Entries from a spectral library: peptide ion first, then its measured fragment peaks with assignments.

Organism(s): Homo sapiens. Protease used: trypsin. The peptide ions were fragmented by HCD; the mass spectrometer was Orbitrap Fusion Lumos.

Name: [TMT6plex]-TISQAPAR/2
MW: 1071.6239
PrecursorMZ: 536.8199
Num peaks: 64
110.071 4
141.102 9 int. AP-CO
158.092 6 y1-NH3
169.096 10 int. AP
169.133 12
173.149 6
175.118 47 y1
175.156 4
178.331 13
186.123 7
186.153 4
197.128 4
229.128 9 y2-NH3
230.170 47 cleaved tag
240.097 11
258.108 5
283.176 7
287.192 7
303.223 10 a1
321.195 6
326.182 49 y3-NH3
331.218 26 b1
341.144 5
343.207 14 y3
376.276 17
397.220 8 y4-NH3
414.246 10 y4
416.306 7 a2
444.302 17 b2
447.314 14
513.323 6 b3-H2O
514.807 13
515.269 6
515.600 5
518.350 39
527.815 20 parent-H2O^2
528.304 5 parent-NH3^2
531.333 16 b3
542.301 5 y5
548.361 9
617.420 8
629.338 22 y6
631.392 13
641.381 10 b4-H2O
659.393 48 b4
702.435 14 a5
712.413 4 b5-H2O
713.403 4 b5-NH3
714.472 33
726.430 5
730.431 66 b5
742.423 28 y7
815.519 5
827.486 6 b6
843.470 27
870.521 6
897.491 4
898.507 20
899.499 6
900.497 9
914.510 8
915.507 51
916.508 67
917.516 100
Match probability: 99%

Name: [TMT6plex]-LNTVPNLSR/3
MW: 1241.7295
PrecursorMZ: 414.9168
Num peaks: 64
110.071 2
155.081 16
158.092 6 y1-NH3
173.092 10
175.119 21 y1
178.333 7
188.159 3
201.087 7
202.118 2
212.103 8
229.169 4
230.170 100 cleaved tag
245.124 8 y2-NH3
246.157 3
258.109 3
262.151 15 y2
265.159 28
268.167 4
272.172 4
295.141 4
297.193 10
313.244 11
323.136 4
330.271 13
336.763 3
337.189 3
358.266 6
359.253 3
375.236 10 y3
376.279 3
386.261 95
388.579 2
400.269 2
401.286 4
429.304 11 a2
432.258 59
440.309 4
443.356 3
457.333 48
471.351 5
500.378 6
511.300 3
512.285 5
513.351 3
514.355 6
528.372 20
529.311 36
530.321 4
551.297 3
558.346 7 b3
563.334 4
568.322 5 y5-H2O
569.308 8 y5-NH3
572.339 13
586.333 71 y5
615.368 5
629.420 6 a4
643.363 6
657.415 7 b4
697.364 11
714.435 4
715.375 10
786.413 11
986.546 3
Match probability: 98%

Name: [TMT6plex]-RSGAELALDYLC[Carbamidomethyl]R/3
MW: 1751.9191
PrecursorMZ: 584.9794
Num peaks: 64
110.070 19
120.080 18
136.075 46 immonium Y
155.080 20
159.075 9
173.128 8
175.118 38 y1
178.326 33
212.101 16
230.169 49 cleaved tag
287.186 10
297.190 16
318.122 16 y2-NH3
335.146 11 y2
344.210 8
351.707 32
365.704 68 b5^2
376.274 35
408.248 18
422.246 33 b6^2
433.294 12
443.766 13
447.309 13
448.232 13 y3
457.294 13
457.764 49 b7^2
477.264 23
496.767 8
514.304 13 b8^2
521.289 11
534.341 39
538.294 20
557.357 11
571.818 100 b9^2
611.292 63 y4
634.373 8
653.348 25 b10^2
663.385 9
685.363 40
686.365 70
692.410 15
702.405 8 a5
713.373 34 b5-NH3
726.318 61 y5
730.399 21 b5
734.458 12
742.379 12
749.398 51
798.437 14
798.905 11
799.435 26
839.401 37 y6
841.442 8
843.478 12 b6
855.467 25
856.467 58
886.520 10 a7
897.484 9 b7-NH3
910.438 36 y7
914.516 18 b7
953.517 22
1010.540 29
1023.523 14 y8
1142.619 13 b9
Match probability: 99%

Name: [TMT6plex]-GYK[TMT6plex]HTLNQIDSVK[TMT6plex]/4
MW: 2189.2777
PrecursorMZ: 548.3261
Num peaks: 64
110.071 9 immonium H
136.076 6 immonium Y
175.119 6
178.331 25
230.170 49 cleaved tag
243.109 7 int. NQ
315.530 17 b4^3
333.877 8
334.538 9
339.880 9
343.208 27
349.211 31 b5^3
371.571 11
376.276 85 y1
377.574 6
380.903 9
386.907 8 b6^3
390.262 6
404.260 24 b3^2
410.246 8
415.589 6
418.916 9
419.250 12
424.921 42 b7^3
430.596 32
452.601 7
453.268 6
458.276 7
458.609 8
458.792 13
461.604 6
461.933 17 y10^3
467.606 36 b8^3
472.790 46 b4^2
475.345 25 y2
484.619 10
490.290 9
500.252 6
501.304 23
509.316 15
514.308 11 b5-H2O^2
523.313 48 b5^2
538.303 5
543.646 5 b10^3
562.376 72 y3
565.857 10
570.849 7 b6-H2O^2
579.854 29 b6^2
604.803 8
622.878 7
623.376 7
627.875 5 b7-H2O^2
628.367 5 b7-NH3^2
636.876 76 b7^2
645.388 19
659.392 11 y4-H2O
677.403 100 y4
686.907 15
692.395 11 y10^2
700.905 45 b8^2
709.873 7
772.473 5 y5-H2O
790.483 18 y5
814.949 5
Match probability: 99%

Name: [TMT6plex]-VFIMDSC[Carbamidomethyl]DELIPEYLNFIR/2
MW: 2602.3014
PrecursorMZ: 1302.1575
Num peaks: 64
120.081 3 immonium F
138.055 5
144.735 6
173.149 5
175.119 26 y1
175.156 5
178.331 20
186.153 4
188.159 3
204.086 4
227.103 10 int. PE
230.170 86 cleaved tag
233.165 7 int. FI-CO
261.160 4 int. FI
271.177 3 y2-NH3
288.204 6 y2
301.244 55 a1
329.239 91 b1
375.205 6 int. LNF
390.166 12 int. PEY
435.272 7 y3
448.313 14 a2
476.308 95 b2
503.250 5 int. IPEY
532.289 8 y4-NH3
549.315 10 y4
561.397 18 a3
589.392 67 b3
600.268 4
617.298 6 int. PEYLN
662.400 8 y5
688.352 5
692.436 5 a4
720.432 25 b4
764.361 7 int. PEYLNF
825.464 30 y6
835.459 76 b5
922.491 10 b6
954.498 5 y7
1034.529 9 y8-NH3
1051.556 100 y8
1082.516 5 b7
1164.641 13 y9
1165.644 14 y9 isotope
1197.547 27 b8
1277.722 14 y10
1278.729 14 y10 isotope
1293.651 15 parent-NH3^2
1298.588 4 a9
1299.569 4
1326.594 28 b9
1389.768 3
1406.769 21 y11
1407.769 25 y11 isotope
1411.672 3 a10
1412.682 5 a10 isotope
1439.673 26 b10
1521.780 4 y12
1522.797 5
1552.757 18 b11
1553.756 20 b11 isotope
1682.844 4
1768.863 7 y14
1769.859 12 y14 isotope
Match probability: 99%